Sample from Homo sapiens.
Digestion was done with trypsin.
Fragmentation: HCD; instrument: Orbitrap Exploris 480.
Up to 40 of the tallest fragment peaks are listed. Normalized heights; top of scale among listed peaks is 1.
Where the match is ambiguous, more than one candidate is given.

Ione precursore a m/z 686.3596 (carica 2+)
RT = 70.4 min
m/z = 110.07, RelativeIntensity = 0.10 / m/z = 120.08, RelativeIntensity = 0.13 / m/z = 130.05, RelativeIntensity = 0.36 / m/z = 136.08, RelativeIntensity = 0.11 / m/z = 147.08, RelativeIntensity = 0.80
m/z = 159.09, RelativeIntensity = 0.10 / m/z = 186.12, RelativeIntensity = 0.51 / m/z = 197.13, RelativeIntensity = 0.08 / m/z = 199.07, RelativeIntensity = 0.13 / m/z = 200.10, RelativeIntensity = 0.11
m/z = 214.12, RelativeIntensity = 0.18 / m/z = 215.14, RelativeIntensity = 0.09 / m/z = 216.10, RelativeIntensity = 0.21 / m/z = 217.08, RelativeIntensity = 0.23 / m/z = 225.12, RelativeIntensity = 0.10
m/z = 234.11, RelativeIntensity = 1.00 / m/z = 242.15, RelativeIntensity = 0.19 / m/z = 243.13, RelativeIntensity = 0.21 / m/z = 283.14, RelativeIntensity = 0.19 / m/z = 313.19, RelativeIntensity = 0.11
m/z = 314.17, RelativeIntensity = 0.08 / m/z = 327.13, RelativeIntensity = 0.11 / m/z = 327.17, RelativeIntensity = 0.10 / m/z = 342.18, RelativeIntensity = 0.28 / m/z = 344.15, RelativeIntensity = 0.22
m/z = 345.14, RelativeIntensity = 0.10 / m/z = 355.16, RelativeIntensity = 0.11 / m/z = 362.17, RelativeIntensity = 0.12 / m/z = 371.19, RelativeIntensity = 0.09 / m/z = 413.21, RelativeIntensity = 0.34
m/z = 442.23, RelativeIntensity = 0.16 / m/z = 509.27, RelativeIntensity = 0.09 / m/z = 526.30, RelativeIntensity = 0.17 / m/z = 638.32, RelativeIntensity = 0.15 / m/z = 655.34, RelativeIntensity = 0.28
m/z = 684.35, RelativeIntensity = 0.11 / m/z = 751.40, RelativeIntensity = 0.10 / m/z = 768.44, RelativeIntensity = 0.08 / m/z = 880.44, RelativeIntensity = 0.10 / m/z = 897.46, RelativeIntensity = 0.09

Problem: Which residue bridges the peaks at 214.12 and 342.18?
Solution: Gap of 128.06 observed, consistent with residue mass 128.06 for glutamine (Q).

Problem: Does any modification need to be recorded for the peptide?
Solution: Modifications to report: none.

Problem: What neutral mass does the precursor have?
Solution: Neutral mass: 1370.705 Da; formula: (m/z − 1.00728) × 2.

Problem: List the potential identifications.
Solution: NVQALEIELQSQ 0.99

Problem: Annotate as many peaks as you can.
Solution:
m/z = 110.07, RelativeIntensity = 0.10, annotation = n/a / m/z = 120.08, RelativeIntensity = 0.13, annotation = n/a / m/z = 130.05, RelativeIntensity = 0.36, annotation = y1-17 / m/z = 136.08, RelativeIntensity = 0.11, annotation = n/a / m/z = 147.08, RelativeIntensity = 0.80, annotation = y1
m/z = 159.09, RelativeIntensity = 0.10, annotation = n/a / m/z = 186.12, RelativeIntensity = 0.51, annotation = a2 / m/z = 197.13, RelativeIntensity = 0.08, annotation = n/a / m/z = 199.07, RelativeIntensity = 0.13, annotation = n/a / m/z = 200.10, RelativeIntensity = 0.11, annotation = int QA
m/z = 214.12, RelativeIntensity = 0.18, annotation = b2 / m/z = 215.14, RelativeIntensity = 0.09, annotation = int LE-28 / m/z = 216.10, RelativeIntensity = 0.21, annotation = y2-18 / m/z = 217.08, RelativeIntensity = 0.23, annotation = y2-17 / m/z = 225.12, RelativeIntensity = 0.10, annotation = int LE-18
m/z = 234.11, RelativeIntensity = 1.00, annotation = y2 / m/z = 242.15, RelativeIntensity = 0.19, annotation = int LQ / m/z = 243.13, RelativeIntensity = 0.21, annotation = int LE / m/z = 283.14, RelativeIntensity = 0.19, annotation = n/a / m/z = 313.19, RelativeIntensity = 0.11, annotation = int QAL
m/z = 314.17, RelativeIntensity = 0.08, annotation = int ALE / m/z = 327.13, RelativeIntensity = 0.11, annotation = n/a / m/z = 327.17, RelativeIntensity = 0.10, annotation = n/a / m/z = 342.18, RelativeIntensity = 0.28, annotation = b3 / m/z = 344.15, RelativeIntensity = 0.22, annotation = y3-18
m/z = 345.14, RelativeIntensity = 0.10, annotation = y3-17 / m/z = 355.16, RelativeIntensity = 0.11, annotation = n/a / m/z = 362.17, RelativeIntensity = 0.12, annotation = y3 / m/z = 371.19, RelativeIntensity = 0.09, annotation = int ELQ / m/z = 413.21, RelativeIntensity = 0.34, annotation = b4
m/z = 442.23, RelativeIntensity = 0.16, annotation = int QALE / m/z = 509.27, RelativeIntensity = 0.09, annotation = b5-17 / m/z = 526.30, RelativeIntensity = 0.17, annotation = b5 / m/z = 638.32, RelativeIntensity = 0.15, annotation = b6-17 / m/z = 655.34, RelativeIntensity = 0.28, annotation = b6
m/z = 684.35, RelativeIntensity = 0.11, annotation = n/a / m/z = 751.40, RelativeIntensity = 0.10, annotation = b7-17 / m/z = 768.44, RelativeIntensity = 0.08, annotation = n/a / m/z = 880.44, RelativeIntensity = 0.10, annotation = b8-17 / m/z = 897.46, RelativeIntensity = 0.09, annotation = b8

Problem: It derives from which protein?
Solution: Keratin, type I cytoskeletal 10 (KRT10, P13645), residues 371 to 382.

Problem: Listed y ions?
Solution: y1, y2 and y3.